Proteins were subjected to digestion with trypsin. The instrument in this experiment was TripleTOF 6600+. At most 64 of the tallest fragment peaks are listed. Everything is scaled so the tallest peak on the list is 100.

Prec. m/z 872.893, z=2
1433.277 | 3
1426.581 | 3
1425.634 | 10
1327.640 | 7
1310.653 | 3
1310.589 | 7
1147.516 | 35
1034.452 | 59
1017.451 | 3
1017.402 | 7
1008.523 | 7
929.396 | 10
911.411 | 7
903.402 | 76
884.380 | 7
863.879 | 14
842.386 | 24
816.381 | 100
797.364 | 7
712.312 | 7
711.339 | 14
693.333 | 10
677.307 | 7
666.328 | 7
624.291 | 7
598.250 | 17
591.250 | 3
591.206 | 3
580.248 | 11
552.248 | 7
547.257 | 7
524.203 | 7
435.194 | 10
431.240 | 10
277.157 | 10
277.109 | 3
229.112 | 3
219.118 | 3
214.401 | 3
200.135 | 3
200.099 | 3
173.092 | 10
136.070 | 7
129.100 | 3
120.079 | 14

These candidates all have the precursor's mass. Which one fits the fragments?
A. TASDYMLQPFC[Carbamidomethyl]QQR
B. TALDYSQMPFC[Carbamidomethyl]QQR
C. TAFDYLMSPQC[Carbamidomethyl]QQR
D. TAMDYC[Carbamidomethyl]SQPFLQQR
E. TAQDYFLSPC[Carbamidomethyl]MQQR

TAFDYLMSPQC[Carbamidomethyl]QQR, choice C.

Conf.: 99%
Peak identities: {"120.079": "F immonium", "173.092": "b2+", "277.157": "int. YL", "431.240": "y3+", "435.194": "b4+", "580.248": "b5-H2O+", "598.250": "b5+", "693.333": "b6-H2O+", "711.339": "b6+", "816.381": "y6+", "842.386": "b7+", "863.879": "prec-H2O++", "903.402": "y7+", "911.411": "b8-H2O+", "929.396": "b8+", "1034.452": "y8+", "1147.516": "y9+", "1310.589": "y10+", "1425.634": "y11+"}